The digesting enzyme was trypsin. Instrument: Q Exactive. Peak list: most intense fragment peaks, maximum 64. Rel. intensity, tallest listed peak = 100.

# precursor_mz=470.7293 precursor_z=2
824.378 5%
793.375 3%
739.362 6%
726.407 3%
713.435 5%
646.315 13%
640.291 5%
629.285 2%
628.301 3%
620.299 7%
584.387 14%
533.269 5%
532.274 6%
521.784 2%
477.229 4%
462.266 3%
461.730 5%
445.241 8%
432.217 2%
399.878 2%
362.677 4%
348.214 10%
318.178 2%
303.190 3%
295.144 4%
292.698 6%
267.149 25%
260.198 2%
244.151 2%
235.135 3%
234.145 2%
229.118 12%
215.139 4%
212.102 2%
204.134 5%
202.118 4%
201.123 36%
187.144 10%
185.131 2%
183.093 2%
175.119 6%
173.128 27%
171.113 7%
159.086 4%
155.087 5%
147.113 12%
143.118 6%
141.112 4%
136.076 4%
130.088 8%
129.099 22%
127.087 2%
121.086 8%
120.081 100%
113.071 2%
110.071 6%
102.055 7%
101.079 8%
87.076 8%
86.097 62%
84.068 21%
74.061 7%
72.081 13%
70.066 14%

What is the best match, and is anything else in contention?
* FFNSPNSK - 99%

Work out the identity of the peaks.
70.066 [immonium P], 120.081 [immonium F], 130.088 [y1-NH3], 147.113 [y1], 234.145 [y2], 267.149 [a2], 295.144 [b2], 445.241 [y4], 532.274 [y5], 628.301 [y6-H2O], 629.285 [y6-NH3], 646.315 [y6]